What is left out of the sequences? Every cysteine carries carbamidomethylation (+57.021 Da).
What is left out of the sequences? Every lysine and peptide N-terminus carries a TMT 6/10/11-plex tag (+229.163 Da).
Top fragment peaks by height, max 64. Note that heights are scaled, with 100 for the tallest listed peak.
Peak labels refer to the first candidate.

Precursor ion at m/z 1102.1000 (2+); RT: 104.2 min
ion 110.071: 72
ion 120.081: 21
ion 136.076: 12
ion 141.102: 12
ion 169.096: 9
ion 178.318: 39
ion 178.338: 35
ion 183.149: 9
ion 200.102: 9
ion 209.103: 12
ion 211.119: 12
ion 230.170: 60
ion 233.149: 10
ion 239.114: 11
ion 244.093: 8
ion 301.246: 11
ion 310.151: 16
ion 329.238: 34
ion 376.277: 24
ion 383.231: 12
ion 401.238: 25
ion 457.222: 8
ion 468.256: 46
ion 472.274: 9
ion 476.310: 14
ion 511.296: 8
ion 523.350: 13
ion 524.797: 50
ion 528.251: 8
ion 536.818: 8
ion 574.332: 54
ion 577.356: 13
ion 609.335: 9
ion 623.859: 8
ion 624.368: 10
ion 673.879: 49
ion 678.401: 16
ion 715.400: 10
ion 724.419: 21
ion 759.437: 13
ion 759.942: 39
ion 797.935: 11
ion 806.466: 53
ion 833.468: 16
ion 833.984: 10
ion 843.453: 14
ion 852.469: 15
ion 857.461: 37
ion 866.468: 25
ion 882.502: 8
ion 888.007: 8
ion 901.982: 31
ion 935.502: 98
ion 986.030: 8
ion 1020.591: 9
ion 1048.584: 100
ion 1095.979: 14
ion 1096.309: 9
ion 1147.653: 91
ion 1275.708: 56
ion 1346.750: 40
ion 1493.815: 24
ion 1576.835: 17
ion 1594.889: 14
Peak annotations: y2 +TL (233.149) | y4 +PA (401.238) | y5 +A (472.274) | y6 +H (609.335) | y8 +FT (857.461) | b1 +V (329.238) | b2 +F (476.310) | b3 +T (577.356) | b4 +T (678.401) | b5 +Q (806.466) | b6 +E (935.502) | b7 +L (1048.584) | b8 +V (1147.653) | b9 +Q (1275.708) | b10 +A (1346.750) | b11 +F (1493.815) | b13²⁺ +TH (866.468) | b14²⁺ +A (901.982) | b16²⁺ +PA (986.030) | y4-H2O (383.231) | b12-H2O (1576.835) | a1 (301.246) | a7 (1020.591) | internal AP-CO (141.102) | internal AP (169.096) | internal QA (200.102) | internal HA (209.103) | internal TH-CO (211.119) | internal TH (239.114) | internal THA (310.151) | internal AFTH (457.222) | imm. H (110.071) | imm. F (120.081) | tag ion (230.170)
Best candidate: VFTTQELVQAFTHAPATL (0.99)
Modified residues: only the fixed ones
Calculated monoisotopic mass: 2202.1888 Da
Intensity explained: 63%
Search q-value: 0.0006
Protein: Activator of 90 kDa heat shock protein ATPase homolog 1 (AHSA1, O95433)
Residues: 225-242
Taxon: Homo sapiens
Observed mass: 2202.185 Da
Residues the ladder does not order: P15-A16, T17-L18

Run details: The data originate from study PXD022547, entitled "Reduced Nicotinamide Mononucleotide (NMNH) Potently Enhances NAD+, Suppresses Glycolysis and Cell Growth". Sample origin: Homo sapiens. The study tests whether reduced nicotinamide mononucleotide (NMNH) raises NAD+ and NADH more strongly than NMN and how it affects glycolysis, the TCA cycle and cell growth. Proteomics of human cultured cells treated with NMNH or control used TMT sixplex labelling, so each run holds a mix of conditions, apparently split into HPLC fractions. Sample conditions: material: cultured cells. The proteins were cleaved with trypsin. Acquisition: HCD on Orbitrap Fusion Lumos.